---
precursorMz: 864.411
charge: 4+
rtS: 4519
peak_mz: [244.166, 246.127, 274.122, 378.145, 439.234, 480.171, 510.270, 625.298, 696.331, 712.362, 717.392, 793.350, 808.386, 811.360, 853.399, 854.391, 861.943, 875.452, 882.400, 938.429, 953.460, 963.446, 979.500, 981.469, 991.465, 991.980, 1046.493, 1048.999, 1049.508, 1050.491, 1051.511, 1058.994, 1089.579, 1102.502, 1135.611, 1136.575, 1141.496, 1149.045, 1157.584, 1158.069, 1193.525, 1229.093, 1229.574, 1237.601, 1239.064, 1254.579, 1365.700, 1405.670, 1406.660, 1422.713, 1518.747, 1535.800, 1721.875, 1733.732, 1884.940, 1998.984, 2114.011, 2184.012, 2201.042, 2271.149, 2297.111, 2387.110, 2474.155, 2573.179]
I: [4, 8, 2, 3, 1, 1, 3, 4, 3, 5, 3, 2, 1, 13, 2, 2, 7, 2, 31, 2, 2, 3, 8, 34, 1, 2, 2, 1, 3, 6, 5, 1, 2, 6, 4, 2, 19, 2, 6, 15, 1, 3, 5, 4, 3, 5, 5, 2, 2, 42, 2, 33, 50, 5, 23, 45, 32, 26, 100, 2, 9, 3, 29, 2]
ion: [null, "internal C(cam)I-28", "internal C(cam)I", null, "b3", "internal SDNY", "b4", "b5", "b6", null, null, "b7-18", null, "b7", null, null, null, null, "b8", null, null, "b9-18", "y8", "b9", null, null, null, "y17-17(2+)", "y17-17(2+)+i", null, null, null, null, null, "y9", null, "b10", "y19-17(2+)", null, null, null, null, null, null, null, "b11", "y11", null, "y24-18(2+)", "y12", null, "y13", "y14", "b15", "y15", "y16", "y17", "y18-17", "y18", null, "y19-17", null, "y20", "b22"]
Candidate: KYFADADAVC(cam)ISDNYWLGTERPC(cam)LTYGLR
Confidence: 99%
Monoisotopic mass: 3453.6122 Da
Explained intensity: 84%
Cleavages seen: 19 of 28
Protein: Peptidase M20 dimerisation domain-containing protein (SMACR_06937, A0A8S8ZS56)

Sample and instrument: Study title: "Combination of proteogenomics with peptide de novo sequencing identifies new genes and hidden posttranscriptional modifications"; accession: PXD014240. The sample material stems from Sordaria macrospora. Experimental condition: strain: R19027 (wild type); genotype: wild type; genome: PRJNA391581; material: mycelium; time: 7 days; medium: BMM liquid medium; method: trypsin digestion, pH 8. The protease used was trypsin.